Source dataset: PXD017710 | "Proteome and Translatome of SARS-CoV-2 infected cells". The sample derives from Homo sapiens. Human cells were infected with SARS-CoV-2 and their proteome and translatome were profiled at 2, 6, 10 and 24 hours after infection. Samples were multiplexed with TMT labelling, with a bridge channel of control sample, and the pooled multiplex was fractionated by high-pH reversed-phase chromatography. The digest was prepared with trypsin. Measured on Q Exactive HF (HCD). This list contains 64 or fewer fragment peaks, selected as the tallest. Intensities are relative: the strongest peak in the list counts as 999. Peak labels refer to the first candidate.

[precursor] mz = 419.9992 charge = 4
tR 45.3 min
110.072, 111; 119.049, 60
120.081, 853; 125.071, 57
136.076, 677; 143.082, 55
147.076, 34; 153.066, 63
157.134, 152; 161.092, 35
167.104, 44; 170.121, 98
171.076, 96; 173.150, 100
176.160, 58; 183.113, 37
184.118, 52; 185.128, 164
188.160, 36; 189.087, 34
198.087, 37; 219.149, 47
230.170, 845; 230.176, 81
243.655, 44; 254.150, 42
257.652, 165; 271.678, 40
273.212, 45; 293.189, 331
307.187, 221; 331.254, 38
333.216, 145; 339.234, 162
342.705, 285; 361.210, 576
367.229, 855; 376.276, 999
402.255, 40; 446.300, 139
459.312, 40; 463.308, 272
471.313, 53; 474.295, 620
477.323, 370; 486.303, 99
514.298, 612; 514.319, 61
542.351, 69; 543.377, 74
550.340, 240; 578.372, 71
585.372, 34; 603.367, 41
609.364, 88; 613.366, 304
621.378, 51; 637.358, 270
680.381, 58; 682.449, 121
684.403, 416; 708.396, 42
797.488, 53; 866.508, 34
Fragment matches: 376.276 -> y1, 367.229 -> b1, 120.081 -> immonium F, 230.170 -> cleaved tag, 514.298 -> b2, 684.403 -> b4, 477.323 -> y2, 613.366 -> b3, 342.705 -> b4 2+, 307.187 -> b3 2+, 257.652 -> b2 2+, 185.128 -> internal AL, 339.234 -> a1, 157.134 -> internal AL-CO, 110.072 -> immonium H, 486.303 -> a2, 171.076 -> internal ST-H2O, 578.372 -> y3, 797.488 -> b5, 184.118 -> b1 2+, 459.312 -> y2-H2O, 161.092 -> internal ST-CO, 866.508 -> b6-H2O, 585.372 -> a3, 189.087 -> internal ST
Assignment: (+229.16)-HFVALSTNTTK(+229.16)
Reliability: 0.99
Next best: n/a
PTMs: a TMT 6/10/11-plex tag on the N-terminus and a TMT 6/10/11-plex tag on K11 | Elemental formula: C70[13C]8H127N17[15N]2O21 | Error: +0.8 ppm | Matched intensity: 59% | Bond coverage: 8 of 10 | Species: Homo sapiens | Neutral mass: 1675.968 Da
Further peaks fit a co-eluting peptide: (+229.16)-MIYASSK(+229.16) (3+), giving 463.308 -> y2, 474.295 -> b2, 550.340 -> y3, 621.378 -> y4, 637.358 -> b3, 708.396 -> b4